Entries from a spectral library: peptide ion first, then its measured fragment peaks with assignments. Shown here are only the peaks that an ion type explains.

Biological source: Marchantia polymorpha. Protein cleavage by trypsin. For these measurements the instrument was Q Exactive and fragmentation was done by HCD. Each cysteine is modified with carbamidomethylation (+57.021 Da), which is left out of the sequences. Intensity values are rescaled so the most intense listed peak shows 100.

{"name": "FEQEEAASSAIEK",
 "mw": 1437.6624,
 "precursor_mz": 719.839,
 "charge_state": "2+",
 "productMz": [101.072, 102.056, 120.081, 129.103, 147.113, 240.100, 249.124, 258.108, 276.157, 277.120, 389.237, 405.178, 547.310, 572.779, 634.337, 705.371, 776.412, 905.454, 1034.504, 1145.527],
 "height": [60, 29, 95, 23, 41, 26, 100, 40, 44, 82, 35, 25, 35, 58, 68, 53, 79, 68, 49, 28],
 "label": ["imm. Q", "imm. E", "imm. F", "y1-H2O", "y1", "int EQ-H2O", "a2", "int EQ", "y2", "b2", "y3", "b3", "y5", "y11-H2O++", "y6", "y7", "y8", "y9", "y10", "b11-H2O"]}
Confidence: almost certain

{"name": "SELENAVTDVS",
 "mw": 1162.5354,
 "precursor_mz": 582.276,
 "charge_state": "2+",
 "productMz": [106.051, 143.118, 158.093, 171.113, 186.088, 187.108, 189.087, 201.125, 205.119, 215.103, 217.082, 243.135, 285.157, 315.129, 316.152, 459.213, 556.230, 573.247, 626.274, 627.264, 644.293, 743.355, 844.411, 959.429],
 "height": [58, 20, 33, 26, 47, 56, 24, 21, 46, 22, 100, 13, 45, 20, 22, 13, 21, 13, 22, 30, 83, 18, 15, 13],
 "label": ["y1", "int AV-CO", "int NA-CO", "int AV", "int NA", "y2-H2O", "a2", "int VT", "y2", "int DV", "b2", "int EL", "int NAV", "int ENA", "int VTD", "b4", "b5-NH3", "b5", "b6-H2O", "b6-NH3", "b6", "b7", "b8", "b9"]}
Confidence: almost certain

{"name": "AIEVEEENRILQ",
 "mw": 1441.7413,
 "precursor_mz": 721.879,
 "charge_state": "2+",
 "productMz": [101.072, 102.055, 130.050, 147.077, 157.134, 185.129, 201.124, 229.121, 243.137, 260.161, 314.171, 643.389, 772.436, 901.477, 1012.502, 1030.522, 1070.520, 1129.582, 1183.604, 1258.633],
 "height": [14, 13, 35, 81, 100, 92, 19, 11, 12, 35, 64, 15, 21, 28, 10, 48, 14, 31, 16, 20],
 "label": ["imm. Q", "imm. E", "y1-NH3", "y1", "a2", "b2", "int EV-CO", "int EV", "y2-NH3", "y2", "b3", "y5", "y6", "y7", "y8-H2O", "y8", "b9", "y9", "b10", "y10"]}
Confidence: almost certain

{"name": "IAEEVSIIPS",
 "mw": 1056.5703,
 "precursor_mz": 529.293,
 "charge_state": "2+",
 "productMz": [157.134, 173.093, 173.130, 185.093, 185.129, 199.182, 201.087, 201.125, 203.103, 227.176, 229.119, 259.094, 296.198, 314.173, 314.207, 316.189, 330.130, 358.161, 429.202, 443.215, 611.307, 629.320, 724.385],
 "height": [5, 4, 2, 3, 12, 5, 4, 3, 100, 9, 3, 3, 2, 3, 2, 2, 6, 2, 4, 4, 7, 3, 2],
 "label": ["a2", "int AE-CO", "int SI-CO", "y2-H2O", "b2", "int II-CO", "int AE", "int SI", "y2", "int II", "int EV", "int EE", "int SII-H2O", "b3", "int SII", "y3", "int AEE", "int EEV", "int AEEV", "b4", "b6-H2O", "b6", "b7-H2O"]}
Confidence: almost certain